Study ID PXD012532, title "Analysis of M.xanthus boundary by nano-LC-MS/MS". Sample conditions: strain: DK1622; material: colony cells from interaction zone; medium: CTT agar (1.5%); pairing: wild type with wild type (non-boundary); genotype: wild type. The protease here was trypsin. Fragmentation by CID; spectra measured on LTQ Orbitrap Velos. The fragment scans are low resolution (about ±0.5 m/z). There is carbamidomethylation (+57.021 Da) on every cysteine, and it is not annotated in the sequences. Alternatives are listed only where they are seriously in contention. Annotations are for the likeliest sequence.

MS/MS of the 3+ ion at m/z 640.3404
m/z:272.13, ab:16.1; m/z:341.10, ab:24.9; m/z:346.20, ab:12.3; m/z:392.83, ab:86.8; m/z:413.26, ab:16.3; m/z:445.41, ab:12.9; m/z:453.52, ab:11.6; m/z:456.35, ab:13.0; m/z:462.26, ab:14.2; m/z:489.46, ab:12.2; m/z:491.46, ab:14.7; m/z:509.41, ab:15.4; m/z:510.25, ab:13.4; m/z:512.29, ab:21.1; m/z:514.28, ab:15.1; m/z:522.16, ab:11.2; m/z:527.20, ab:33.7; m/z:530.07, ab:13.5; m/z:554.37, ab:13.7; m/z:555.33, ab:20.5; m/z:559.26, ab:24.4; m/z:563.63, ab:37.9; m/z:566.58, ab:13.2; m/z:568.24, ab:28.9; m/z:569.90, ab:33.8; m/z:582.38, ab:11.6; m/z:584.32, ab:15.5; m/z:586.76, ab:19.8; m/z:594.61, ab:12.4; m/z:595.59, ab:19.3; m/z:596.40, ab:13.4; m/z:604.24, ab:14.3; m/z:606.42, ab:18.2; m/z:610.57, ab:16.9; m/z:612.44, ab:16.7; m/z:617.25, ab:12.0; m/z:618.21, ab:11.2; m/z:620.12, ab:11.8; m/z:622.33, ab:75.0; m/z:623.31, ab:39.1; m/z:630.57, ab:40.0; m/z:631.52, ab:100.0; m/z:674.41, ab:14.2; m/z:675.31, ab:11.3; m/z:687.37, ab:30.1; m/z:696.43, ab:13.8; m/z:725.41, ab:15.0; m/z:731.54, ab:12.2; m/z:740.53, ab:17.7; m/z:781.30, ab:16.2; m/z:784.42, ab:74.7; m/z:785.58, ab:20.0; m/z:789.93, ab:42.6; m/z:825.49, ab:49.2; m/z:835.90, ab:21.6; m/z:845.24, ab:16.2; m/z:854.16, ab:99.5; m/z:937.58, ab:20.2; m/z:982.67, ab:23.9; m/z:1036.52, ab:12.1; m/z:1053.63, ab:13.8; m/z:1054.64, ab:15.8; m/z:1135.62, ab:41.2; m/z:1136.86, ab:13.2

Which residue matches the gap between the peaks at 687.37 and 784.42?
The distance between the peaks is 97.05, which fits the residue mass of proline (P), 97.05.

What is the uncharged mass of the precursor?
1917.999 Da, found by subtracting 1.00728 from the m/z and multiplying the difference by 3.

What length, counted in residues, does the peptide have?
The peptide is 17 residues long.

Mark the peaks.
y15^2 (854.16), y7^2 (392.83), y7 (784.42), y14^2 (789.93), b10 (1135.62), y5 (630.57), y15^3 (569.90), y14^3 (527.20), y6 (687.37), b10^2 (568.24), b3 (341.10), y9 (982.67), b8 (937.58), y7 13C (785.58), y13^2 (740.53), b6 (725.41)

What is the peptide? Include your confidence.
  LVQVERPDPTPGPMQVR (prob. 99%)

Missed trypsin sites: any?
Count: 0.